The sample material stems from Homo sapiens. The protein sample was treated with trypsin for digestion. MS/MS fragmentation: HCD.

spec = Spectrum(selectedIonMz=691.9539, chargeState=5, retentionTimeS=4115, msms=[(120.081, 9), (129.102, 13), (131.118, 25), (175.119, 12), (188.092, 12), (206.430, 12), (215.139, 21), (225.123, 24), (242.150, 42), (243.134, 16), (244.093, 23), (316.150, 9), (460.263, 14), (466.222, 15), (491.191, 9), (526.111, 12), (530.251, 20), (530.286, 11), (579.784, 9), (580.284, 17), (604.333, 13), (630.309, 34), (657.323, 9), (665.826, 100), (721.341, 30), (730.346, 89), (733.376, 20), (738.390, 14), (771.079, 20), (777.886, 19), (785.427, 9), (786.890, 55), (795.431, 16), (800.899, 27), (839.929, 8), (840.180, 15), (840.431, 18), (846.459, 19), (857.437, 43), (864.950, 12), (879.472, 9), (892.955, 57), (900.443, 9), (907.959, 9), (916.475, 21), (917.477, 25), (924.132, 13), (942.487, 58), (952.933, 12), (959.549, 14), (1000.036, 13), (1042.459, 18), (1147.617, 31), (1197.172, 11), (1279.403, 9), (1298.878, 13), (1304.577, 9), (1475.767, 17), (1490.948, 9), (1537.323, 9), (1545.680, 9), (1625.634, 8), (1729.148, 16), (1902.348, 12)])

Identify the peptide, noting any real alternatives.
VSELEKQTDDLRGEIAVLEATVQNNQDERR
P(correct): 99%

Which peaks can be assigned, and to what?
y1 175.12
y3 460.26
y7²⁺ 466.22
y8²⁺ 530.25
y9²⁺ 579.78
y10²⁺ 630.31
y11²⁺ 665.83
y12²⁺ 730.35
y13²⁺ 786.89
y19³⁺ 733.38
y20³⁺ 771.08
y24³⁺ 924.13
b3 316.15
b14²⁺ 800.90
b15²⁺ 857.44
b16²⁺ 892.96
b17²⁺ 942.49
y8-NH3 1042.46
y12-H2O²⁺ 721.34
y13-H2O²⁺ 777.89
int(EL-CO) 215.14
int(EL-H2O) 225.12
int(EL) 243.13
int(QD) 244.09

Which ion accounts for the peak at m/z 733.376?
At m/z 733.376 the ion is y19³⁺, which denotes the last 19 residues (RGEIAVLEATVQNNQDERR), charge 3+.

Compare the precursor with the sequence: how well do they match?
+1.2 ppm, based on a calculated m/z of 691.9530.